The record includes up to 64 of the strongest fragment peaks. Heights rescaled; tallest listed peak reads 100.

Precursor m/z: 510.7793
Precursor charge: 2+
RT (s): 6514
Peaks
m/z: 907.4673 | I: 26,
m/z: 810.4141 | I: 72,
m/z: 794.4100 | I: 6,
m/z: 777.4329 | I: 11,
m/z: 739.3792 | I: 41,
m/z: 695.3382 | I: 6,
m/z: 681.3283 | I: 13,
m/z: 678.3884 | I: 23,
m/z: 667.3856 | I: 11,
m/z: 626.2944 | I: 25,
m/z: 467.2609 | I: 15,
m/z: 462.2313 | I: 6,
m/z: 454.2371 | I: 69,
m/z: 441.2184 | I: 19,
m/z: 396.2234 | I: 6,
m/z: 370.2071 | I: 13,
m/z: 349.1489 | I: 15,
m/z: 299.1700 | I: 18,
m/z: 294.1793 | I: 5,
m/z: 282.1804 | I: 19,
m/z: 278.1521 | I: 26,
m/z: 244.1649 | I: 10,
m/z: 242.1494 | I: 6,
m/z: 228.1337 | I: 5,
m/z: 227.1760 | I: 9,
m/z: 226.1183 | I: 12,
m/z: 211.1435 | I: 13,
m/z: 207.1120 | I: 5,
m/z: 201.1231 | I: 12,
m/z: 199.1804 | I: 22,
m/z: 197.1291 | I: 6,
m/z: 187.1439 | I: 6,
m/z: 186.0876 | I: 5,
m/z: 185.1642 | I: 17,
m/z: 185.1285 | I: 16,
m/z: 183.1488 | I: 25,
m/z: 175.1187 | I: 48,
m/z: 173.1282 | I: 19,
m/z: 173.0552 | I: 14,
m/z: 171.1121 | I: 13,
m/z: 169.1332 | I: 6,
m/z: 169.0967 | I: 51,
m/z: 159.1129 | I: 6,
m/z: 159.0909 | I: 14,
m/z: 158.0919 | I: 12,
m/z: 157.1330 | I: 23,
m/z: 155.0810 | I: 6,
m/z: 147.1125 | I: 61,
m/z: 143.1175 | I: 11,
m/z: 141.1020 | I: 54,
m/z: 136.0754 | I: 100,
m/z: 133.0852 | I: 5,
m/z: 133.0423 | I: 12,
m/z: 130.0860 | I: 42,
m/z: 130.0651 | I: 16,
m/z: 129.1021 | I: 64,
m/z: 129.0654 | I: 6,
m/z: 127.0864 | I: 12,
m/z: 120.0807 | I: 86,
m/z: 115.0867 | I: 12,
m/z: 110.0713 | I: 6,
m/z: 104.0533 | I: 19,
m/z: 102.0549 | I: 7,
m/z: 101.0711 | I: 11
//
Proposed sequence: IPALNAYMK
ID confidence: 0.99
Competing matches: n/a
PTMs: none
Calculated monoisotopic mass: 1019.5474 Da
Precursor mass error: -3.3 ppm
Backbone bonds with an ion: 7 of 8
Organism: Homo sapiens
Neutral mass: 1019.544 Da
Order not shown by the fragments: N5-A6
Peak identities: 136.08 is Imm-Y, 810.41 is y7, 454.24 is y8^2, 129.10 is y1-18, 147.11 is y1, 141.10 is internal PA-28, 169.10 is internal PA, 130.09 is y1-17, 739.38 is y6, 278.15 is y2, 907.47 is y8, 183.15 is a2, 626.29 is y5, 157.13 is internal AL-28, 104.05 is Imm-M, 282.18 is b3, 441.22 is y3, 299.17 is internal ALN, 185.13 is internal AL, 349.15 is internal NAY, 467.26 is internal PALNA, 211.14 is b2, 370.21 is internal ALNA, 158.09 is internal NA-28, 396.22 is internal PALN, 462.23 is internal LNAY, 228.13 is internal LN, 186.09 is internal NA

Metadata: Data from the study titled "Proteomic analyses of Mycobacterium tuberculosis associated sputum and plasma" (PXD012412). The study covers Mycobacterium tuberculosis and Homo sapiens. Conditions of this sample: extract: FASP tryptic digest. Peptides were generated by digestion with trypsin. Which instrument and fragmentation? Q Exactive and HCD.